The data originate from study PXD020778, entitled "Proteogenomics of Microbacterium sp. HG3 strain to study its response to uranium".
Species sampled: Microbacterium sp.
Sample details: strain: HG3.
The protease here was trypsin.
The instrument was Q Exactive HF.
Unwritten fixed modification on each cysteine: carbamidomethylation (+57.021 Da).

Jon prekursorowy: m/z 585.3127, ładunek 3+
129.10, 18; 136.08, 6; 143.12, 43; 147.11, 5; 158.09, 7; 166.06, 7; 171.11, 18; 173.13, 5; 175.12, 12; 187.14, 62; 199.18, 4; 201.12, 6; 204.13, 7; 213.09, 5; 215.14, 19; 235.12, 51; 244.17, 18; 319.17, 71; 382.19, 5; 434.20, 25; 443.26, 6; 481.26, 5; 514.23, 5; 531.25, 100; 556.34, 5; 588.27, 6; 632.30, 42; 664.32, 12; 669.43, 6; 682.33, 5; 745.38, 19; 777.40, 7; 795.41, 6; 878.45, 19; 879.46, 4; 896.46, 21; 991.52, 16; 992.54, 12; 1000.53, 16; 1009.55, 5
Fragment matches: y1 +R (175.12); y3 +SG (319.17); y4 +D (434.20); y5 +P (531.25); y6 +T (632.30); y7 +L (745.38); b2 +TI (215.14); b9 (896.46); b10 +L (1009.55); y1-NH3 (158.09); y5-NH3 (514.23); b9-H2O (878.45); a2 (187.14); int SL-CO (173.13); int SL (201.12); int PD (213.09); int PH (235.12); int PHF (382.19); int PHFV (481.26)
Proposed peptide: TIPHFVGGSLLTPDSGR
How sure: very strong
Modified residues: none | Molecular formula: C78H124N22O24 | Mass error: +0.2 ppm | Matched intensity: 68%